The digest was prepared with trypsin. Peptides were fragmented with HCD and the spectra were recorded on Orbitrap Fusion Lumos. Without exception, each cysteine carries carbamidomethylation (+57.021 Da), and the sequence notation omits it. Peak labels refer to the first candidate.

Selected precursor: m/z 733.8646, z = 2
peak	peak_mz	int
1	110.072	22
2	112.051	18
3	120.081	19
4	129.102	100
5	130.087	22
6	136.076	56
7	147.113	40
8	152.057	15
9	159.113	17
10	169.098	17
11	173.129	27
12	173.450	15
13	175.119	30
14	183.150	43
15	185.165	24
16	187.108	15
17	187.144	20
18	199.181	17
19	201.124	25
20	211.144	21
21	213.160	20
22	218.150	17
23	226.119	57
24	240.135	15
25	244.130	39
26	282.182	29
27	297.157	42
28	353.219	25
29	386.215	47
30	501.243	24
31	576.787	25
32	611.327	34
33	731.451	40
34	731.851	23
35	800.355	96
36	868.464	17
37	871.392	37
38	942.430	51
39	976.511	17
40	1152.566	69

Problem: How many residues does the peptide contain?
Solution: A total of 16 residues.

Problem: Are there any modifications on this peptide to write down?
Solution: Yes. Modification(s): deamidation on N12.

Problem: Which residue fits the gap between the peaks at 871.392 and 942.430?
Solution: The distance between the peaks is 71.038, which fits the residue mass of alanine (A), 71.037.

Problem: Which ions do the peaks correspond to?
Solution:
AP internal: 169.098
y1: 175.119
PI-CO internal: 183.150
PI internal: 211.144
b3-H2O: 226.119
AAP internal: 240.135
b3: 244.130
API internal: 282.182
b4-H2O: 297.157
APIA internal: 353.219
y4: 386.215
y5: 501.243
y12^2: 576.787
y8: 800.355
y9: 871.392
y10: 942.430
y12: 1152.566

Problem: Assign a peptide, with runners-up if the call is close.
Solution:
1. AATAPIAAPSDN(deam)GGPR (0.99)

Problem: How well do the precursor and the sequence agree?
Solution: That is an error of -1.0 ppm, since the calculated m/z is 733.8653.

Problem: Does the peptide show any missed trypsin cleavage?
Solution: Count: 0.